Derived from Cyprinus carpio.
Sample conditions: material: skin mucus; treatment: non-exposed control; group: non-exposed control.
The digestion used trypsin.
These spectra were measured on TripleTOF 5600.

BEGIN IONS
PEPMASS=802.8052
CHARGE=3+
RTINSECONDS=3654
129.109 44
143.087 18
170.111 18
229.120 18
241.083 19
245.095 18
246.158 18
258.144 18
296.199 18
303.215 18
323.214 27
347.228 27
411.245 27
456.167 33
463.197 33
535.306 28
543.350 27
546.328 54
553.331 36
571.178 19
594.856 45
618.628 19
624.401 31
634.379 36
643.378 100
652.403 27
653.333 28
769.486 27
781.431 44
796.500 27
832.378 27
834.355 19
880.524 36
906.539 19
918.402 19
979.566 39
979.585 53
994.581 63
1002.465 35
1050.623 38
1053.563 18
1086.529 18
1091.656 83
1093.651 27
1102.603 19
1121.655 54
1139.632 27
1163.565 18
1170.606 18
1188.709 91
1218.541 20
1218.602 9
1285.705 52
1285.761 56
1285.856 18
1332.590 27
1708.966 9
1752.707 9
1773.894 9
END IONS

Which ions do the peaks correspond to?
347.228 [y3] | 543.350 [y5] | 994.581 [y9] | 1091.656 [y10] | 546.328 [y10^2+] | 1188.709 [y11] | 594.856 [y11^2+] | 1285.761 [y12] | 643.378 [y12^2+] | 553.331 [b5] | 652.403 [b6] | 781.431 [b7] | 880.524 [b8] | 979.585 [b9] | 1050.623 [b10] | 1121.655 [b11] | 634.379 [y12-H2O^2+] | 229.120 [internal-VE] | 296.199 [internal-PVV]

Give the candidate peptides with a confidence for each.
* [Gln->pyro-Glu]-QTIKVVEVVAAPPPPKPEPVVTK	99%

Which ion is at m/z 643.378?
The peak at m/z 643.378 belongs to y12^2+, i.e. the last 12 residues (PPPPKPEPVVTK), charge 2+.

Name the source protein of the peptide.
IF rod domain-containing protein (LOC109047310, A0A8C2BDE3), residues 392 to 414.

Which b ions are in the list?
b5, b6, b7, b8, b9, b10 and b11.

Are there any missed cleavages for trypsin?
1 found, after K4.